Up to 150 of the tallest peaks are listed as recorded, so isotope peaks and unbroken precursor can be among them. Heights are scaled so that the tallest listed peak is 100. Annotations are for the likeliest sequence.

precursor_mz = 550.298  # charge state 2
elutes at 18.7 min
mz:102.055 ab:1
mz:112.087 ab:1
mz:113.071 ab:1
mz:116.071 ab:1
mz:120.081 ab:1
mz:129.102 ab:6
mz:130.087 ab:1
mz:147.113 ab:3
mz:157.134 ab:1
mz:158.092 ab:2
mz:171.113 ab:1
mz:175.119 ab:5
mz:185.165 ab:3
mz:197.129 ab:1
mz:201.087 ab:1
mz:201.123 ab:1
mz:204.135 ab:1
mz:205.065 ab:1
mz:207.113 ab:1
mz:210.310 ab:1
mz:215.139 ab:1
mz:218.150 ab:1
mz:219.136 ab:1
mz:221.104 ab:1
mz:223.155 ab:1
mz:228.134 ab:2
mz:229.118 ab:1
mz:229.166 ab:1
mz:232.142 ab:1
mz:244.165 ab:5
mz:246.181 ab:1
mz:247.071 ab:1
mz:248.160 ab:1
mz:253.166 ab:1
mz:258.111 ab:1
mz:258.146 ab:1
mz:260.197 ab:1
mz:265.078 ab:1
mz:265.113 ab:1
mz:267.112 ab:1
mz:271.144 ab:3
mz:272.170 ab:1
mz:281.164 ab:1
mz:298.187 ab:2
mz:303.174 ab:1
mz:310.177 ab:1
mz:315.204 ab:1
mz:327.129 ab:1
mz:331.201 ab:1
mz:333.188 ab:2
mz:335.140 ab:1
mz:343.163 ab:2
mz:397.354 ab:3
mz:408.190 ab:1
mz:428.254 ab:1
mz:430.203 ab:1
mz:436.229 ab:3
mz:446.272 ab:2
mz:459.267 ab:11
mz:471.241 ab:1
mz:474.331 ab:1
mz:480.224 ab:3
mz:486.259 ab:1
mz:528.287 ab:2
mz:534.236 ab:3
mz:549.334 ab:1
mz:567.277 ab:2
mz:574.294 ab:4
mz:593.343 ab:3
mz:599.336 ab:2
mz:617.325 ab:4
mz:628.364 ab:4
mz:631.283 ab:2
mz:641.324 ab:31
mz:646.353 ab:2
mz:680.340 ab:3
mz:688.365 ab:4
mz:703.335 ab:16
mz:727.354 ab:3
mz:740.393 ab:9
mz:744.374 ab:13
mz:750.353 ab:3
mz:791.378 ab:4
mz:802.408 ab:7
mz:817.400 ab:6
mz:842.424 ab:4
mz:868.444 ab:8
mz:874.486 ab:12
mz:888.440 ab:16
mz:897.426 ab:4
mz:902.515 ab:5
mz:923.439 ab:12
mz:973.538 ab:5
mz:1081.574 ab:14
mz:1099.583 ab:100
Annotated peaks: 102.055 Imm-E, 112.087 Imm-R-NH3, 158.092 y1-NH3, 175.119 y1, 232.142 y2, 281.164 b2-NH3, 298.187 b2, 343.163 y6-H2O^2, 459.267 y4, 471.241 y8-NH3^2, 574.294 y5, 641.324 b5, 703.335 y6, 740.393 b6, 802.408 y7, 868.444 b7, 1099.583 prec
Ranked matches:
* (fo)-LRVEDVQGR (75%)
Observed mass: 1098.581 Da

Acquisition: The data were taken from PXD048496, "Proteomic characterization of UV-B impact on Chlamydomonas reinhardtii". Sample source (organism): Chlamydomonas reinhardtii. Recorded for this sample: material: cells, membrane-enriched pellet; treatment: UV-B; time: 16 h; medium: High Salt Medium. Proteins were proteolysed with trypsin. Spectra from Q Exactive HF.